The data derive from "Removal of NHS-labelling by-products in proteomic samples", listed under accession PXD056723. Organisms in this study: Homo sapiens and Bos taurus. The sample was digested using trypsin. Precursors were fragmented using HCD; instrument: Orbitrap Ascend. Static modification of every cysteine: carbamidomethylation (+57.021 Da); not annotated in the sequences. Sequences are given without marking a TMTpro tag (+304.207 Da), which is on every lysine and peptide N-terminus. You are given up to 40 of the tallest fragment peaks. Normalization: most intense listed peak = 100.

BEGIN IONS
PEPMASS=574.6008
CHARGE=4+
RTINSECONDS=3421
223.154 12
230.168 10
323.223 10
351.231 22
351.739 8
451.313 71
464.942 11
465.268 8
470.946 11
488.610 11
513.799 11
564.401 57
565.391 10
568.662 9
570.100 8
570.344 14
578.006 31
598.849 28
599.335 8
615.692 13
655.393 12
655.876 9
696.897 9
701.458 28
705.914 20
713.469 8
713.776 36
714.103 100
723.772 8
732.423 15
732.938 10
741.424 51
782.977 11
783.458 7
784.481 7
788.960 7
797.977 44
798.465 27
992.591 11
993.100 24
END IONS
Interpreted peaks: y1 = 451.313 | y2 = 564.401 | y3 = 701.458 | y3++ = 351.231 | b3++ = 513.799 | b4++ = 570.344 | b5++ = 598.849 | b6++ = 655.393 | b7++ = 705.914 | b8++ = 741.424 | b9++ = 797.977 | b10+++ = 578.006 | b11+++ = 615.692 | b8-H2O++ = 732.423 | b9-H2O++ = 788.960 | parent-H2O++++ = 570.100
Plausible peptides:
- CKELGITALHIK (prob. 0.99)
PTMs: only the fixed ones
Monoisotopic mass: 2294.3966 Da
Precursor mass error: -9.8 ppm
Intensity explained: 53%
Backbone bonds with an ion: 9 of 11
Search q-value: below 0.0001
Order not fixed by the main ion series: C1-E3